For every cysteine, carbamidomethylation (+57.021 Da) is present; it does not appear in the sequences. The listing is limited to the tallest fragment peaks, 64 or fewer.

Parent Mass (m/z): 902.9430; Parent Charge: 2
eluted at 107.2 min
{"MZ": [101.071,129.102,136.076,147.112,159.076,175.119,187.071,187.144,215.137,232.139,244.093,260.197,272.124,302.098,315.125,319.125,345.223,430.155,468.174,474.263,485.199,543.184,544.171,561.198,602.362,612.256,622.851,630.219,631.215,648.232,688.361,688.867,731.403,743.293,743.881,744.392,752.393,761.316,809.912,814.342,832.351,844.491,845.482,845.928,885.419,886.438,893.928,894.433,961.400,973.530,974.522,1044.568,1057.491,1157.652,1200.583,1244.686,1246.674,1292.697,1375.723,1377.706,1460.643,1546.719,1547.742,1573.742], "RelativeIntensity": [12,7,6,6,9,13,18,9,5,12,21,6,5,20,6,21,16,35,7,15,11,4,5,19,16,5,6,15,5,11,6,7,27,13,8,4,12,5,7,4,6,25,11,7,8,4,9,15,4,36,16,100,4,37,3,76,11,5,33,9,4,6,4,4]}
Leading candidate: DADQMSIAEIEKELGR (very high)
Modified residues: none
Elemental formula: C74H125N21O29S
Monoisotopic mass: 1803.8673 Da
Precursor mass error: +2.3 ppm
Matched intensity: 78%
Bonds covered: 14 of 15
What each peak is: 101.071 (Q immonium), 159.076 (a2), 175.119 (y1), 187.071 (b2), 232.139 (y2), 244.093 (internal DQ), 302.098 (b3), 345.223 (y3), 430.155 (b4), 474.263 (y4), 543.184 (b5-H2O), 544.171 (b5-NH3), 561.198 (b5), 602.362 (y5), 622.851 (y11 2+), 630.219 (b6-H2O), 648.232 (b6), 688.361 (y12 2+), 688.867 (y12 2+ isotope), 731.403 (y6), 743.293 (b7-H2O), 743.881 (y13-NH3 2+), 752.393 (y13 2+), 761.316 (b7), 809.912 (y14 2+), 814.342 (b8-H2O), 832.351 (b8), 844.491 (y7), 893.928 (precursor-H2O 2+), 894.433 (precursor-NH3 2+), 961.400 (b9), 973.530 (y8), 1044.568 (y9), 1157.652 (y10), 1244.686 (y11), 1375.723 (y12), 1460.643 (b13), 1573.742 (b14)

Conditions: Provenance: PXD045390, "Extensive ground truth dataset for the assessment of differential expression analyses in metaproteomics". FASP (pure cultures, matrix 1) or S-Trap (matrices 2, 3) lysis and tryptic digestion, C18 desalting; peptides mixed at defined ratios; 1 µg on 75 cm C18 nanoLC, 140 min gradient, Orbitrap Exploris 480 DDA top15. Proteolysis: trypsin. Run on Orbitrap Exploris 480, fragmented with HCD.